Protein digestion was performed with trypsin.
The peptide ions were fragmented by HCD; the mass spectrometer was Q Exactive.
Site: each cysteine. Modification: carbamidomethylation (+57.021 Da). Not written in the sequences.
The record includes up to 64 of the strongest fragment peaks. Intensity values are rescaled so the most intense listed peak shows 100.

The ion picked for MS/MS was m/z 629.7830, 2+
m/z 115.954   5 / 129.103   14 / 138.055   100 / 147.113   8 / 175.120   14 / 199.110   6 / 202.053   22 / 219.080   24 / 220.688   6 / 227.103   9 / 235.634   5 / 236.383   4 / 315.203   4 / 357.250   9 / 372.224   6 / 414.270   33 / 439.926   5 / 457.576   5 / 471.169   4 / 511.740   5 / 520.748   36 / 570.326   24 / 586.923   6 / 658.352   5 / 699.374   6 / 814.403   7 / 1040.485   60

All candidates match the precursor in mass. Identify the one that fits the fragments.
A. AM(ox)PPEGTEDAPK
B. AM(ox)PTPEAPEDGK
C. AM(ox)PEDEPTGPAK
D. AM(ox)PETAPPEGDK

C
How many b and y ions match? 5 for A, 4 for B, 9 for C and 5 for D.

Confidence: 99%
Peak labels: 129.103 = y1-H2O, 147.113 = y1, 199.110 = internal PT, 219.080 = b2, 227.103 = internal PE, 315.203 = y3, 372.224 = y4, 511.740 = y10-H2O++, 520.748 = y10++, 570.326 = y6, 699.374 = y7, 814.403 = y8, 1040.485 = y10